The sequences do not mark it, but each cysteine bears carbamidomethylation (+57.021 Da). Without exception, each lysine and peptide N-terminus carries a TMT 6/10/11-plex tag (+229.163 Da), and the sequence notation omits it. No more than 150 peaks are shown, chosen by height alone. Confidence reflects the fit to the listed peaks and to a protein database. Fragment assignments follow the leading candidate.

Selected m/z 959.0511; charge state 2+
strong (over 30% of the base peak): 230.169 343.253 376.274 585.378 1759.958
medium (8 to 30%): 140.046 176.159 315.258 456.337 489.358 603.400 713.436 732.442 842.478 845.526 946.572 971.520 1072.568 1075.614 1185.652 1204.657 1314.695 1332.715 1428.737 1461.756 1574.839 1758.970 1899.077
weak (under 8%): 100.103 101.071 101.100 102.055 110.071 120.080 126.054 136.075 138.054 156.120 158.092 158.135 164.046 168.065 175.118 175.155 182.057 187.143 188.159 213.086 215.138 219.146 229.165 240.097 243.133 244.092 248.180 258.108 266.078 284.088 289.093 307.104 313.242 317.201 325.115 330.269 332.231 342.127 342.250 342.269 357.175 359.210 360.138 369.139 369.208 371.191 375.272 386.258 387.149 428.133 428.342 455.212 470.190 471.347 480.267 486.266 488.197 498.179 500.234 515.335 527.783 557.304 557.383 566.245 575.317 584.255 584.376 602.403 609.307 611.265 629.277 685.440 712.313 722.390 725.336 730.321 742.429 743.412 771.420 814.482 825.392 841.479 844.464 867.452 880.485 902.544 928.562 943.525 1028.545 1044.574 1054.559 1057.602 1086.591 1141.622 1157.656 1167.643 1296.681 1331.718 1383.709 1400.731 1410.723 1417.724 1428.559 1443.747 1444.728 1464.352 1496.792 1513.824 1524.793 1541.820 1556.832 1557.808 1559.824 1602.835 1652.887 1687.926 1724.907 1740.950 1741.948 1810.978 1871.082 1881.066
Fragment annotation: 376.274 -> y1 +K, 489.358 -> y2 +L, 603.400 -> y3 +N, 732.442 -> y4 +E, 845.526 -> y5 +I, 946.572 -> y6 +T, 1075.614 -> y7 +E, 1204.657 -> y8 +E, 1332.715 -> y9 +Q, 1461.756 -> y10 +E, 1574.839 -> y11 +L, 343.253 -> b1 +I, 456.337 -> b2 +L, 585.378 -> b3 +E, 713.436 -> b4 +Q, 842.478 -> b5 +E, 971.520 -> b6 +E, 1072.568 -> b7 +T, 1185.652 -> b8 +I, 1314.695 -> b9 +E, 1428.737 -> b10 +N, 1541.820 -> b11 +L, 471.347 -> y2-H2O, 928.562 -> y6-H2O, 1057.602 -> y7-H2O, 1443.747 -> y10-H2O, 1444.728 -> y10-NH3, 1556.832 -> y11-H2O, 1557.808 -> y11-NH3, 1054.559 -> b7-H2O, 1167.643 -> b8-H2O, 1296.681 -> b9-H2O, 1410.723 -> b10-H2O, 1524.793 -> b11-NH3, 315.258 -> a1, 428.342 -> a2, 557.383 -> a3, 685.440 -> a4, 814.482 -> a5, 943.525 -> a6, 1044.574 -> a7, 1157.656 -> a8, 1513.824 -> a11, 187.143 -> internal-TI-CO, 215.138 -> internal-TI, 240.097 -> internal-EQ-H2O, 243.133 -> internal-LE, 244.092 -> internal-EN, 258.108 -> internal-EQ, 342.127 -> internal-EET-H2O, 357.175 -> internal-IEN, 360.138 -> internal-EET, 369.139 -> internal-EQE-H2O, 371.191 -> internal-LEQ, 387.149 -> internal-EQE, 488.197 -> internal-QEET, 500.234 -> internal-LEQE, 101.071 -> immonium Q, 102.055 -> immonium E, 230.169 -> cleaved tag
Candidates:
#1 ILEQEETIENLK: high
Modified residues: only the fixed ones | Intensity explained: 74% | Bond coverage: 11 of 11 | Protein match: Uncharacterized protein (NEMVEDRAFT_v1g206837, A7S4V4) | Position in protein: 65-76 | Measured neutral mass: 1916.088 Da | Residues whose order the peaks leave open: none

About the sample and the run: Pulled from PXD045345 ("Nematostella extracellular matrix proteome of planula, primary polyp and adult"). The sample under study is from Nematostella vectensis. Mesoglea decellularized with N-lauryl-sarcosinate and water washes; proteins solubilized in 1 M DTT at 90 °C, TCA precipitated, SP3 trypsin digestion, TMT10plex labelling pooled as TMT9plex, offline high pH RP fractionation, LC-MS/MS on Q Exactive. Sample conditions: material: decellularized mesoglea (extracellular matrix). Proteolytic enzyme: trypsin. These spectra were measured on Q Exactive.